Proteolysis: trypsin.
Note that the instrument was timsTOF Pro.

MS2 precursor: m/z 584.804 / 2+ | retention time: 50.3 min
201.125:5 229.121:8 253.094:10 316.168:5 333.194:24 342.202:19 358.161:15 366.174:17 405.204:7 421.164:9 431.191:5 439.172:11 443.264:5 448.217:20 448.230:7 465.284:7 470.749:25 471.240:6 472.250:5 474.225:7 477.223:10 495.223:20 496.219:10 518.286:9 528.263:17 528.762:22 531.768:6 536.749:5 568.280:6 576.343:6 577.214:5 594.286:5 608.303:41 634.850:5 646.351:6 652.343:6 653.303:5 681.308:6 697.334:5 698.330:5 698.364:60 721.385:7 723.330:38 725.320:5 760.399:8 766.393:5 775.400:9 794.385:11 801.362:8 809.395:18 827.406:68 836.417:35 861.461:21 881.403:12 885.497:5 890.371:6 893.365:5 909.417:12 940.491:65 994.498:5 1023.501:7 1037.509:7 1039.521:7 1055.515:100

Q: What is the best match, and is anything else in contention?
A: IDLELHDWK
Confidence: very high

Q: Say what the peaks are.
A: 201.13 (a(2)) | 229.12 (b(2)) | 253.09 (internal HD) | 316.17 (y(2)-NH3) | 333.19 (y(2)) | 342.20 (b(3)) | 358.16 (internal DLE) | 405.20 (y(6)-H2O++) | 431.19 (y(3)-NH3) | 439.17 (internal HDW) | 448.22 (y(3)) | 470.75 (y(7)++) | 471.24 (b(4)) | 495.22 (internal ELHD) | 528.26 (y(8)++) | 698.36 (y(5)) | 721.39 (b(6)) | 809.40 (y(6)-H2O) | 827.41 (y(6)) | 836.42 (b(7)) | 940.49 (y(7)) | 1037.51 (y(8)-H2O) | 1055.52 (y(8))

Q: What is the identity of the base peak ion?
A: That's y(8) at m/z 1055.515, in other words the last 8 residues (DLELHDWK), charge 1+.

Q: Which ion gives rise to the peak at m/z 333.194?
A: m/z: 333.194 | Ion: y(2) | Description: the last 2 residues (WK), charge 1+